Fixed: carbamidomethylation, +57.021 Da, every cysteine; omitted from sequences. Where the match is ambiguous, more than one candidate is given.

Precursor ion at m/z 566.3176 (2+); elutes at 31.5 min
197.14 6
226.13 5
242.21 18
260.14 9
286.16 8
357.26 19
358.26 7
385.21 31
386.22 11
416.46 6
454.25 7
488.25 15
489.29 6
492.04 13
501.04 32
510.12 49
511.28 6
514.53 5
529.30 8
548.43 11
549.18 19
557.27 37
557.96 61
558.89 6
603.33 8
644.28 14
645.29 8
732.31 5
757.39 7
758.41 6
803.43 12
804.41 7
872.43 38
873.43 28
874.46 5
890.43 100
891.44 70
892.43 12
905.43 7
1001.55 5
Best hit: IKSAEDLDKL (0.99)
Calculated mass: 1130.6183 Da
Error: +2.1 ppm
Backbone bonds with an ion: 8 of 9
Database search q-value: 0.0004
Stretches of unproven order: K9-L10
Labelled peaks: 242.21 is b2; 260.14 is y2; 357.26 is y3-H2O; 488.25 is y4; 489.29 is y4 iso1; 501.04 is b9^2 or y9-H2O^2; 510.12 is y9^2; 529.30 is b5; 557.27 is prec-H2O^2; 603.33 is y5; 644.28 is b6; 645.29 is b6 iso1; 732.31 is y6; 757.39 is b7; 803.43 is y7; 804.41 is y7 iso1; 872.43 is b8; 890.43 is y8; 891.44 is y8 iso1; 1001.55 is y9-NH3

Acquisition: Organism of origin: Homo sapiens. Conditions of this sample: method: Orbitrap Fusion Lumos, chymotrypsin digest, CID. Digestion was done with chymotrypsin. MS/MS fragmentation: CID. The fragment scans are low resolution (about ±0.5 m/z).